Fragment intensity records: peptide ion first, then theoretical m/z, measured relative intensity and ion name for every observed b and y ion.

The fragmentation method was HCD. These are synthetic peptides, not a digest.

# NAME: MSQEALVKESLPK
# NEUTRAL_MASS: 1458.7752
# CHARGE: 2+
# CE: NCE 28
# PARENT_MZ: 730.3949
ProductMz | int | assignment
--- | --- | ---
147.113 | 80 | y1
219.080 | 40 | b2
244.166 | 999 | y2
347.138 | 80 | b3
357.250 | 40 | y3
444.282 | 190 | y4
476.181 | 150 | b4
547.218 | 120 | b5
557.329 | 40 | y10++
573.324 | 100 | y5
621.359 | 260 | y11++
660.302 | 160 | b6
664.875 | 420 | y12++
701.419 | 320 | y6
759.371 | 120 | b7
800.488 | 350 | y7
913.572 | 350 | y8
984.609 | 320 | y9
1016.508 | 120 | b9
1103.540 | 90 | b10
1113.651 | 270 | y10
1216.624 | 190 | b11
1241.710 | 30 | y11
1328.742 | 30 | y12

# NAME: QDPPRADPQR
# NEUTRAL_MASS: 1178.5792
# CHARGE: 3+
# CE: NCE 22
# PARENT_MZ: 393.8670
ProductMz | int | assignment
--- | --- | ---
175.119 | 20 | y1
200.619 | 30 | y3++
244.093 | 70 | b2
371.701 | 70 | y6++
400.230 | 340 | y3
420.228 | 340 | y7++
468.754 | 999 | y8++
526.268 | 40 | y9++
586.294 | 10 | y5

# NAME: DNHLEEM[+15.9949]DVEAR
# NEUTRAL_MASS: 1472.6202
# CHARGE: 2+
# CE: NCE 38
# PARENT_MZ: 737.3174
ProductMz | int | assignment
--- | --- | ---
175.119 | 250 | y1
230.077 | 20 | b2
246.156 | 599 | y2
367.136 | 999 | b3
375.199 | 80 | y3
474.267 | 509 | y4
480.220 | 160 | b4
589.294 | 110 | y5
609.263 | 100 | b5
622.782 | 50 | y10++
736.329 | 40 | y6
738.305 | 40 | b6
865.372 | 70 | y7
994.415 | 170 | y8
1000.368 | 20 | b8
1107.499 | 100 | y9

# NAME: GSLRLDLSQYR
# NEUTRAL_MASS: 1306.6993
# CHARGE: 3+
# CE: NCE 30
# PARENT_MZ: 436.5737
ProductMz | int | assignment
--- | --- | ---
145.061 | 150 | b2
175.119 | 160 | y1
207.627 | 30 | b4++
233.624 | 30 | y3++
277.140 | 40 | y4++
321.682 | 40 | b6++
338.182 | 460 | y2
378.224 | 50 | b7++
414.246 | 120 | b4
421.740 | 40 | b8++
466.241 | 699 | y3
525.788 | 250 | y8++
553.273 | 989 | y4
582.330 | 889 | y9++
625.846 | 90 | y10++
642.357 | 999 | b6
666.357 | 190 | y5
755.441 | 300 | b7
781.384 | 40 | y6
894.468 | 40 | y7

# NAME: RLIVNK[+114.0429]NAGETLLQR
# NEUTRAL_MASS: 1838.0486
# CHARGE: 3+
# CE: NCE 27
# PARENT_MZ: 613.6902
ProductMz | int | assignment
--- | --- | ---
175.119 | 110 | y1
270.192 | 60 | b2
303.178 | 90 | y2
383.277 | 250 | b3
416.262 | 170 | y3
419.767 | 160 | b6++
476.788 | 60 | b7++
482.345 | 340 | b4
512.307 | 160 | b8++
529.346 | 160 | y4
540.817 | 20 | b9++
596.388 | 290 | b5
605.339 | 60 | b10++
622.341 | 30 | y10++
630.393 | 400 | y5
759.436 | 220 | y6
816.457 | 999 | y7
838.526 | 100 | b6
887.495 | 430 | y8
952.569 | 40 | b7
1001.537 | 200 | y9
1080.627 | 20 | b9

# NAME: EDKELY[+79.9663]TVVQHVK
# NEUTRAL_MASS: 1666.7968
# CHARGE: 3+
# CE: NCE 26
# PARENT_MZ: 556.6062
ProductMz | int | assignment
--- | --- | ---
147.113 | 210 | y1
246.181 | 90 | y2
305.687 | 280 | y5++
355.221 | 100 | y6++
373.172 | 20 | b3
383.240 | 130 | y3
405.745 | 100 | y7++
429.668 | 20 | b6++
480.192 | 70 | b7++
511.299 | 350 | y4
527.260 | 150 | y8++
529.726 | 30 | b8++
583.802 | 20 | y9++
610.367 | 999 | y5
615.298 | 60 | b5
709.436 | 220 | y6
711.819 | 60 | b11++
712.371 | 90 | y11++
761.353 | 50 | b12++
769.884 | 60 | y12++
810.483 | 140 | y7
858.328 | 100 | b6
959.376 | 130 | b7
1058.444 | 30 | b8

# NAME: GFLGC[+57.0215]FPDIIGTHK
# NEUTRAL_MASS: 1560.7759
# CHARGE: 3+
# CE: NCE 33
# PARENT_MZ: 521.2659
ProductMz | int | assignment
--- | --- | ---
147.113 | 50 | y1
205.097 | 619 | b2
278.166 | 60 | y5++
284.172 | 180 | y2
318.181 | 100 | b3
334.708 | 30 | y6++
375.203 | 30 | b4
385.219 | 70 | y3
392.222 | 20 | y7++
440.748 | 440 | y8++
442.241 | 470 | y4
514.282 | 300 | y9++
535.233 | 20 | b5
555.325 | 310 | y5
594.298 | 60 | y10++
622.808 | 140 | y11++
668.409 | 150 | y6
679.350 | 60 | y12++
682.302 | 20 | b6
783.436 | 130 | y7
880.489 | 999 | y8
894.381 | 10 | b8
1027.557 | 200 | y9
1244.609 | 20 | y11

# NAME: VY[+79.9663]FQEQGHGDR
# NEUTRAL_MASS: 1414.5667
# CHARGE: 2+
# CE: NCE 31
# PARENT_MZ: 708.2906
ProductMz | int | assignment
--- | --- | ---
175.119 | 190 | y1
290.146 | 40 | y2
343.105 | 999 | b2
347.167 | 290 | y3
463.707 | 50 | y8++
484.226 | 160 | y4
490.174 | 250 | b3
537.242 | 390 | y9++
541.248 | 460 | y5
618.232 | 140 | b4
658.756 | 310 | y10++
669.306 | 390 | y6
747.275 | 70 | b5
798.349 | 559 | y7
875.333 | 20 | b6
926.407 | 340 | y8
932.355 | 20 | b7
1069.414 | 50 | b8
1073.476 | 619 | y9
1126.435 | 10 | b9
1241.462 | 50 | b10
1316.506 | 60 | y10